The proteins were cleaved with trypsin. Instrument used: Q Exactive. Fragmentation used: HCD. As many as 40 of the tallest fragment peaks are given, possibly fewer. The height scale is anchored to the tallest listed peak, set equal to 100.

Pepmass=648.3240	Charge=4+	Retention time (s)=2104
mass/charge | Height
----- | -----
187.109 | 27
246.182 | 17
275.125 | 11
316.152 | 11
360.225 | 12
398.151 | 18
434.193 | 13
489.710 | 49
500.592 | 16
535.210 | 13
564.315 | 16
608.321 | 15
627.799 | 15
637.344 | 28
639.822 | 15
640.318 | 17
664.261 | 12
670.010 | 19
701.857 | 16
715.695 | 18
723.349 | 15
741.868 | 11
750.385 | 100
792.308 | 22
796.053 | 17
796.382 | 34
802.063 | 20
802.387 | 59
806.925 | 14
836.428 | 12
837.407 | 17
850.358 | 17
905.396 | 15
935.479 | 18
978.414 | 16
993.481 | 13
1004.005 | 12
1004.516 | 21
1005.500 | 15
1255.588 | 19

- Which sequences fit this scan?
  1) SVEMHHEQLPEARPGDNVGFNVK - 0.99

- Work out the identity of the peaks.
  b2 at 187.109; y2 at 246.182; internal-HH at 275.125; b3 at 316.152; y3 at 360.225; internal-EMH at 398.151; b8²⁺ at 489.710; y14³⁺ at 500.592; internal-EMHH at 535.210; y5 at 564.315; y12²⁺ at 637.344; y13²⁺ at 701.857; y14-NH3²⁺ at 741.868; y14²⁺ at 750.385; y21³⁺ at 802.063; y15²⁺ at 806.925; b7 at 850.358; y17²⁺ at 935.479; b8 at 978.414; y18²⁺ at 1004.005

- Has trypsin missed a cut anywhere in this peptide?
  None.